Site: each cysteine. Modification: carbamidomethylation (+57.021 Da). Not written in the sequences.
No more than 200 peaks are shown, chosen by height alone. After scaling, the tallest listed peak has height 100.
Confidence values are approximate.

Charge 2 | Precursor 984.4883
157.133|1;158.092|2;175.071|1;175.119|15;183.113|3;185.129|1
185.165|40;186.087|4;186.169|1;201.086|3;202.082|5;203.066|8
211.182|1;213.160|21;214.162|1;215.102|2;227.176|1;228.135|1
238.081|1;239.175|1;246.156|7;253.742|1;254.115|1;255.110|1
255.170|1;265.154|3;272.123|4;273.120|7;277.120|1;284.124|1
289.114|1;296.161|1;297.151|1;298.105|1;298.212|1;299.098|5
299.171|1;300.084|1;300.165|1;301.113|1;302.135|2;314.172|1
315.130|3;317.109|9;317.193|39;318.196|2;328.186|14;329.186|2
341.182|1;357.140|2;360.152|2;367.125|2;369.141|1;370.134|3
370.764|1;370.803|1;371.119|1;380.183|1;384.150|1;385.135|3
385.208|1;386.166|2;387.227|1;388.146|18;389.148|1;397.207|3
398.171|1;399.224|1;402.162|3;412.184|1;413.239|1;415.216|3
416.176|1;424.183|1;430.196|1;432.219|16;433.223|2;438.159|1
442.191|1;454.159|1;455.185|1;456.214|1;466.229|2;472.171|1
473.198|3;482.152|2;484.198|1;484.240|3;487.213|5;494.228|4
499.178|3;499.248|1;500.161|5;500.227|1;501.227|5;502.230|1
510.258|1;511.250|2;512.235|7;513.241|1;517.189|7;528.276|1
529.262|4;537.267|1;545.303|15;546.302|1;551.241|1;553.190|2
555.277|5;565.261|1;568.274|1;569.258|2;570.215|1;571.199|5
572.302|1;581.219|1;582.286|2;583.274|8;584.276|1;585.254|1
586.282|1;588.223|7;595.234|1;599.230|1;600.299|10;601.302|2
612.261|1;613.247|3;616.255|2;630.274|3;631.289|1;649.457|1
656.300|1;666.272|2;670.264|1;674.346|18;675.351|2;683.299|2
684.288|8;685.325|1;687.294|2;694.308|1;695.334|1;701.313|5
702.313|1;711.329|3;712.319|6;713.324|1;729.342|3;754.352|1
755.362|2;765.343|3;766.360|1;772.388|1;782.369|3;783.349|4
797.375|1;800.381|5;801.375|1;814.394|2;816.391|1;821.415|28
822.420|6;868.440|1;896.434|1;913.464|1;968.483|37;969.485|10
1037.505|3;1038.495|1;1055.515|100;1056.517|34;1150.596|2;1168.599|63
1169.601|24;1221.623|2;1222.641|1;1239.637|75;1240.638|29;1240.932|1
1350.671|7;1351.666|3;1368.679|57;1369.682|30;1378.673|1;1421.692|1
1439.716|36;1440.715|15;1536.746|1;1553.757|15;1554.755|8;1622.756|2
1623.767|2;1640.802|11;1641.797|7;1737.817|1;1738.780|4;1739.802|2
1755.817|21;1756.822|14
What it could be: {"LVDSNAEALSFFELDAAR": "99%"}
Modified residues: none | Theoretical neutral mass: 1966.9636 Da | Precursor mass error: -0.8 ppm | Share of listed intensity explained: 85% | Protein match: Soluble lytic murein transglycosylase SdpA (sdpA, A0A0H3C7P1) | Protein positions: 94-111 | Species: Caulobacter vibrioides | Precursor neutral mass: 1966.962 Da | Cleavage: one end was not made by the enzyme
Identified fragments: 175.119 [y1]; 246.156 [y2]; 317.193 [y3]; 432.219 [y4]; 545.303 [y5]; 674.346 [y6]; 821.415 [y7]; 968.483 [y8]; 1055.515 [y9]; 1168.599 [y10]; 1239.637 [y11]; 1368.679 [y12]; 1439.716 [y13]; 1553.757 [y14]; 1640.802 [y15]; 1755.817 [y16]; 213.160 [b2]; 328.186 [b3]; 415.216 [b4]; 529.262 [b5]; 600.299 [b6]; 729.342 [b7]; 800.381 [b8]; 913.464 [b9]; 1536.746 [b14]; 158.092 [y1-NH3]; 300.165 [y3-NH3]; 528.276 [y5-NH3]; 1037.505 [y9-H2O]; 1038.495 [y9-NH3]; 1150.596 [y10-H2O]; 1221.623 [y11-H2O]; 1350.671 [y12-H2O]; 1737.817 [y16-H2O]; 1738.780 [y16-NH3]; 397.207 [b4-H2O]; 511.250 [b5-H2O]; 512.235 [b5-NH3]; 582.286 [b6-H2O]; 583.274 [b6-NH3]; 711.329 [b7-H2O]; 712.319 [b7-NH3]; 782.369 [b8-H2O]; 783.349 [b8-NH3]; 896.434 [b9-NH3]; 185.165 [a2]; 572.302 [a6]; 772.388 [a8]; 157.133 [internal AL-CO]; 175.071 [internal DS-CO]; 185.129 [internal AL]; 186.087 [internal NA]; 201.086 [internal AE]; 202.082 [internal SN]; 203.066 [internal DS]; 215.102 [internal VD]; 254.115 [internal AEA-H2O]; 255.110 [internal SNA-H2O]; 272.123 [internal AEA]; 273.120 [internal SNA]; 277.120 [internal FE]; 284.124 [internal VDS-H2O]; 296.161 [internal EAL-H2O]; 299.098 [internal DSN-H2O]; 302.135 [internal VDS]; 314.172 [internal EAL]; 315.130 [internal NAE]; 317.109 [internal DSN]; 385.208 [internal AEAL]; 386.166 [internal NAEA]; 388.146 [internal DSNA]; 402.162 [internal SNAE]; 416.176 [internal VDSN]; 424.183 [internal FFE]; 537.267 [internal FFEL]; 186.169 [a2+i]; 214.162 [b2+i]; 318.196 [y3+i]; 329.186 [b3+i]; 389.148 [internal DSNA+i]; 433.223 [y4+i]; 513.241 [b5-NH3+i]; 546.302 [y5+i]; 584.276 [b6-NH3+i]; 601.302 [b6+i]; 675.351 [y6+i]; 713.324 [b7-NH3+i]; 822.420 [y7+i]; 969.485 [y8+i]; 1056.517 [y9+i]; 1169.601 [y10+i]; 1240.638 [y11+i]; 1351.666 [y12-H2O+i]; 1369.682 [y12+i]; 1440.715 [y13+i]; 1554.755 [y14+i]; 1641.797 [y15+i]; 1756.822 [y16+i]

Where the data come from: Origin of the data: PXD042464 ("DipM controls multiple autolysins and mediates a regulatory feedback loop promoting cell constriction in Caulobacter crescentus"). Species of origin: Caulobacter vibrioides. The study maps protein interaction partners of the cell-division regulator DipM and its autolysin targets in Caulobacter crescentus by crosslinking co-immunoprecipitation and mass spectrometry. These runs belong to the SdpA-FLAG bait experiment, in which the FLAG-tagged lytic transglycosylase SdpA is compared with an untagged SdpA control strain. Sample details: strain: NA1000 derivative; material: cells; extract: anti-FLAG co-immunoprecipitation after formaldehyde crosslinking. The peptides come from proteins digested with trypsin. Instrument: Q Exactive Plus, HCD.